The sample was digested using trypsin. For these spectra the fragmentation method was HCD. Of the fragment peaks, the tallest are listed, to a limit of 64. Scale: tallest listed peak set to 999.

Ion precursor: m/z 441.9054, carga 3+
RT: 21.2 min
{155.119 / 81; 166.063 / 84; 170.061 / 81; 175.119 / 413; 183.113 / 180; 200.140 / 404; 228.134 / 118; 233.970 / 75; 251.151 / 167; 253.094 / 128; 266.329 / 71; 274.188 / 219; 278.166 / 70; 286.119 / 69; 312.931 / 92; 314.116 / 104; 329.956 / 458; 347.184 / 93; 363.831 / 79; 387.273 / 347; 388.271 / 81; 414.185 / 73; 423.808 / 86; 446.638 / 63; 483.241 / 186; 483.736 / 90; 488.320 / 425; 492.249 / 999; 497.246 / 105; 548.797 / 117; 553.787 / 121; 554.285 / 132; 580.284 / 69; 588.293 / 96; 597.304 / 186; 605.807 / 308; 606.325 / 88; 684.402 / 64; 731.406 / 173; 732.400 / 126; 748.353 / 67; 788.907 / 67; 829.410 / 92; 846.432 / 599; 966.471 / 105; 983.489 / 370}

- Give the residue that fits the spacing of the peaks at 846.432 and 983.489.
  Taking the difference yields 137.057, in agreement with histidine (H), residue mass 137.059.

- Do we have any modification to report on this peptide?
  No.

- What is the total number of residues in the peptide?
  The peptide is 11 residues long.

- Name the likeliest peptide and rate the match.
  INIHDNETIVR - 0.99

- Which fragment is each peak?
  y1 = 175.119, y2 = 274.188, y3 = 387.273, y4 = 488.320, y6 = 731.406, y7 = 846.432, y8 = 983.489, y8(2+) = 492.249, y9(2+) = 548.797, y10(2+) = 605.807, b2 = 228.134, y7-NH3 = 829.410, y8-NH3 = 966.471, y8-H2O(2+) = 483.241, y8-NH3(2+) = 483.736, y10-NH3(2+) = 597.304, a2 = 200.140, int IH = 251.151, int HD = 253.094

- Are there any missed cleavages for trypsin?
  Zero.